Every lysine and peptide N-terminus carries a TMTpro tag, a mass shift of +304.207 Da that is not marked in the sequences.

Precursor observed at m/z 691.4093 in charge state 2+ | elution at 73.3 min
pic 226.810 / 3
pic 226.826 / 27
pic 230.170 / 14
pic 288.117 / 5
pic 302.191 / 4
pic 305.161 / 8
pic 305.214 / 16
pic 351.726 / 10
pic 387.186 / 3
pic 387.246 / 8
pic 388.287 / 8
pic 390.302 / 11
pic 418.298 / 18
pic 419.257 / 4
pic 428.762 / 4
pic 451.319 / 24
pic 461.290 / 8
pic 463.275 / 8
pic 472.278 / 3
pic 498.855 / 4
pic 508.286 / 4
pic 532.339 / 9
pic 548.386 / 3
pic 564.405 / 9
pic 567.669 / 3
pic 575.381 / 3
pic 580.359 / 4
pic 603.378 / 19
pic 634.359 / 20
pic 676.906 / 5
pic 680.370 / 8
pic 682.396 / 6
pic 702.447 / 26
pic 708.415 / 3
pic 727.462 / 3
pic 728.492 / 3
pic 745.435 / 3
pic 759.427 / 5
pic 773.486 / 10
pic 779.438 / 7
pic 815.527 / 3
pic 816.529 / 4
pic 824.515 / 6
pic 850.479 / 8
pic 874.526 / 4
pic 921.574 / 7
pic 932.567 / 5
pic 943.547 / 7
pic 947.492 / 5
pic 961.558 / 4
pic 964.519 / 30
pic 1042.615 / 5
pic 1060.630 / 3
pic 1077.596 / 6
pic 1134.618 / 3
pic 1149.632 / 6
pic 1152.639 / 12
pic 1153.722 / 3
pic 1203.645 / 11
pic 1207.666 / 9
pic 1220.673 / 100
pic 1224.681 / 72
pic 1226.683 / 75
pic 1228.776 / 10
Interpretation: INAVATSVFR
Posterior probability: 0.99
Theoretical neutral mass: 1380.8050 Da
Cleavages seen: 8 of 9
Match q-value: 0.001
Protein: Ppx protein (ppx, Q6MMU8)
Position in protein: 100-109
Protein's organism: Bdellovibrio bacteriovorus
Precursor neutral mass: 1380.804 Da
Residues the ladder does not order: F9-R10
Fragment assignments:
305.161 y2-NH3
305.214 tag ion
390.302 a1
418.298 b1
508.286 y4
532.339 b2
575.381 a3
603.378 b3
680.370 y6
682.396 prec-H2O^2
702.447 b4
773.486 b5
779.438 y7
850.479 y8
874.526 b6
943.547 b7-H2O
947.492 y9-NH3
961.558 b7
964.519 y9
1042.615 b8-H2O
1060.630 b8

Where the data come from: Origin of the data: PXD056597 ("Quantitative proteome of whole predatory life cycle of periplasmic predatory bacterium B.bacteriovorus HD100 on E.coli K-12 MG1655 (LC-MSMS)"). Origin (species): Bdellovibrio bacteriovorus HD100. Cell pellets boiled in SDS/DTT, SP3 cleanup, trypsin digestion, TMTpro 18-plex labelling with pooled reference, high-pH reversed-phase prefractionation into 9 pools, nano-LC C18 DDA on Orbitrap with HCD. Recorded for this sample: strain: HD100 and K-12 MG1655; material: cell pellet; genotype: wild type; medium: Ca/HEPES buffer. The peptides come from proteins digested with trypsin. The measurements were made on Orbitrap Fusion Lumos.